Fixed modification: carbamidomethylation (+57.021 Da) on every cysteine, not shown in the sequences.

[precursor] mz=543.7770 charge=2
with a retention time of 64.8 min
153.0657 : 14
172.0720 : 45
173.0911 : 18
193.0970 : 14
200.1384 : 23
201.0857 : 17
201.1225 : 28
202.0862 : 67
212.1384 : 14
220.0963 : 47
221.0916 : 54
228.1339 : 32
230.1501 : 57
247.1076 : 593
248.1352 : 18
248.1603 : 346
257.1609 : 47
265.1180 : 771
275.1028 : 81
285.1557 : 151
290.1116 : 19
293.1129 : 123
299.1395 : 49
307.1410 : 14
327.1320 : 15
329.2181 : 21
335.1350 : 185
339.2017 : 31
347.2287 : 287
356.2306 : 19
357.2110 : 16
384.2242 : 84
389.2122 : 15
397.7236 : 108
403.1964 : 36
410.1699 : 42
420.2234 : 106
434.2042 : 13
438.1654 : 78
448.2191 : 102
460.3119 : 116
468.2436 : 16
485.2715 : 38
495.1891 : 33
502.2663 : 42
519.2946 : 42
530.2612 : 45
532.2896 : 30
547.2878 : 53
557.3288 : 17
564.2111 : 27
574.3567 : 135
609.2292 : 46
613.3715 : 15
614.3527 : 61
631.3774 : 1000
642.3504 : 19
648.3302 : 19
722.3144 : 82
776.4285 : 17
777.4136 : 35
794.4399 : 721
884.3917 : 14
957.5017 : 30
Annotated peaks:
| m/z | ion |
|---|---|
| 172.0720 | internal GN |
| 193.0970 | internal YG-CO |
| 200.1384 | internal NI-CO |
| 201.1225 | internal VT |
| 221.0916 | internal YG |
| 228.1339 | internal NI |
| 230.1501 | y2-H2O+ |
| 248.1603 | y2+ |
| 265.1180 | a2+ |
| 275.1028 | b2-H2O+ |
| 285.1557 | internal GNI |
| 293.1129 | b2+ |
| 299.1395 | internal YY-CO |
| 327.1320 | internal YY |
| 329.2181 | y3-H2O+ |
| 335.1350 | internal YGN |
| 347.2287 | y3+ |
| 384.2242 | internal GNIV |
| 389.2122 | y7-NH3++ |
| 397.7236 | y7++ |
| 438.1654 | b3-H2O+ |
| 448.2191 | internal YGNI |
| 460.3119 | y4+ |
| 495.1891 | b4-H2O+ |
| 557.3288 | y5-NH3+ |
| 574.3567 | y5+ |
| 609.2292 | b5-H2O+ |
| 613.3715 | y6-H2O+ |
| 614.3527 | y6-NH3+ |
| 631.3774 | y6+ |
| 722.3144 | b6-H2O+ |
| 776.4285 | y7-H2O+ |
| 777.4136 | y7-NH3+ |
| 794.4399 | y7+ |
| 957.5017 | y8+ |
Call: EYYGNIVTK
Conf.: confident
Alternative assignments: none close
Mass error: +0.1 ppm | Matched intensity: 77% | Cleavages seen: 7 of 8 | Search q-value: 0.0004 | Source protein: Pyruvate carboxylase n-terminal domain (pycB, O67483) | Stretches of unproven order: T8-K9

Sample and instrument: This one is from Aquifex aeolicus. Conditions of this sample: strain: VF5; material: cells; medium: SME mineral medium with thiosulfate under H2/CO2; time: late exponential phase; extract: total protein extract (5% SDS), S-Trap digestion. Proteins were digested with trypsin. The instrument was Q Exactive, and the fragmentation method was HCD.